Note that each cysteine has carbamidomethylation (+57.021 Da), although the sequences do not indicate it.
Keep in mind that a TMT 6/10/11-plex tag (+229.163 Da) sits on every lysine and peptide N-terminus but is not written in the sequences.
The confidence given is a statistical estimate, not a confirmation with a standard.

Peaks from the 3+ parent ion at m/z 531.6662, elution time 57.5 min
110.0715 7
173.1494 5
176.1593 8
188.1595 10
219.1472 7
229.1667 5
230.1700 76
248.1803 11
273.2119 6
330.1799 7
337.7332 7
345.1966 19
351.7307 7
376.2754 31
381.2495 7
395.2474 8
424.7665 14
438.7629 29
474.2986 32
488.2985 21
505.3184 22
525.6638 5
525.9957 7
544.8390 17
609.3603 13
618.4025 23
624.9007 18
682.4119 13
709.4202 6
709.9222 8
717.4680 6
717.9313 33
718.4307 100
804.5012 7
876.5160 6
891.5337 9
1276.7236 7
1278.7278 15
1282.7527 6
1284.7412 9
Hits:
* DKSSVLEK [99%]
Modified residues: only the fixed ones | Molecular formula: C62[13C]12H128N13[15N]3O21 | Error: +0.9 ppm | Bonds covered: 7 of 7 | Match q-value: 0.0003 | From protein: Protein HP-20 homolog (Q2KIT0) | Protein positions: 134-141 | Neutral mass: 1591.977 Da
Ion assignments:
110.0715 7 n/a
173.1494 5 n/a
176.1593 8 n/a
188.1595 10 n/a
219.1472 7 n/a
229.1667 5 n/a
230.1700 76 tag ion
248.1803 11 n/a
273.2119 6 n/a
330.1799 7 n/a
337.7332 7 n/a
345.1966 19 b1
351.7307 7 b2^2+
376.2754 31 y1
381.2495 7 n/a
395.2474 8 b3^2+
424.7665 14 n/a
438.7629 29 b4^2+
474.2986 32 n/a
488.2985 21 b5^2+
505.3184 22 y2
525.6638 5 p-H2O^3+
525.9957 7 p-H2O^3+ M+1
544.8390 17 b6^2+
609.3603 13 b7^2+
618.4025 23 y3
624.9007 18 y7^2+
682.4119 13 n/a
709.4202 6 n/a
709.9222 8 n/a
717.4680 6 y4
717.9313 33 n/a
718.4307 100 n/a
804.5012 7 y5
876.5160 6 b4
891.5337 9 y6
1276.7236 7 n/a
1278.7278 15 n/a
1282.7527 6 n/a
1284.7412 9 n/a

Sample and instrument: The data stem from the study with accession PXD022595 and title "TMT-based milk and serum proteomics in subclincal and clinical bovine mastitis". Source species: Bos taurus. Sample conditions: material: serum. For digestion, trypsin was used. Instrument used: Q Exactive.